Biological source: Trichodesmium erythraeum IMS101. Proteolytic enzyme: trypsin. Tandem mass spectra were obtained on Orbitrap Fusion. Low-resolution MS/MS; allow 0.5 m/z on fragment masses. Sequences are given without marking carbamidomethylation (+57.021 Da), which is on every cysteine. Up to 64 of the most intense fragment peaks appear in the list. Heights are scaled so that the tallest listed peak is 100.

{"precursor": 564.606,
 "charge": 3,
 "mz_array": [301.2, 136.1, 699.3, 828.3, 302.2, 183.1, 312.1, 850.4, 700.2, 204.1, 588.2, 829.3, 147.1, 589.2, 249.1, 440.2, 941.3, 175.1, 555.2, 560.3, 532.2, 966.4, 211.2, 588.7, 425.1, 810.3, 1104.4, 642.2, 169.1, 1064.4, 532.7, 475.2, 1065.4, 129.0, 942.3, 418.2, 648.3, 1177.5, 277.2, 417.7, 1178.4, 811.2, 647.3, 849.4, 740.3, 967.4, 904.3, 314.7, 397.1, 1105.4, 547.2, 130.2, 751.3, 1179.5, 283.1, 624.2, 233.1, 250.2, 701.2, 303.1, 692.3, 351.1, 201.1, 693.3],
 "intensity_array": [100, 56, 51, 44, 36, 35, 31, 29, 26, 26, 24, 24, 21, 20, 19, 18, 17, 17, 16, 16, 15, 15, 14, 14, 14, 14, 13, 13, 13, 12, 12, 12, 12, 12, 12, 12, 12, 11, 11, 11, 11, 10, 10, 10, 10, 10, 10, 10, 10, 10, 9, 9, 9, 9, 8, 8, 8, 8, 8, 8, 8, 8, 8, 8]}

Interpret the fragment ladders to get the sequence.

Taking the precursor at m/z 564.606 with its charge of 3+, we get a neutral mass of 1690.796 Da.

y series (read from the C-terminus; start 19.018, water plus a proton):
y1 175.1: +156.1 = R
y2 312.1: +137.0 = H
y3 440.2: +128.1 = K/Q
y4 555.2: +115.0 = D
y5 642.2: +87.0 = S
y6 699.3: +57.1 = G
y7 828.3: +129.0 = E
y8 941.3: +113.0 = L/I
y9 1104.4: +163.1 = Y
Difference between MH+ and the last y ion: 587.4 = an open gap

b ladder, read from the N-terminal end, beginning with a proton (1.007):
b ion 475.2: +474.2 = an open gap
b ion 588.2: +113.0 = L/I
b ion 751.3: +163.1 = Y

Combined: {474.2}LYLEGSD(K/Q)HR. These steps give only the mass of each gap. Any L could be I.

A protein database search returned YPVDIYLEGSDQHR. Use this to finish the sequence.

Gap 474.2 -> YPVD (474.211)
Peptide mass: 1690.795 Da (calculated).

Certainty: 99%
Fragment matches: 136.1 [immonium Y]; 175.1 [y1]; 233.1 [a2]; 312.1 [y2]; 314.7 [y8^3]; 440.2 [y3]; 475.2 [b4]; 555.2 [y4]; 560.3 [b10-18^2 or a5]; 588.2 [b5]; 624.2 [y5-18]; 642.2 [y5]; 699.3 [y6]; 700.2 [y6 13C]; 751.3 [b6]; 810.3 [y7-18]; 828.3 [y7]; 829.3 [y7 13C]; 941.3 [y8]; 942.3 [y8 13C]; 1104.4 [y9]; 1105.4 [y9 13C]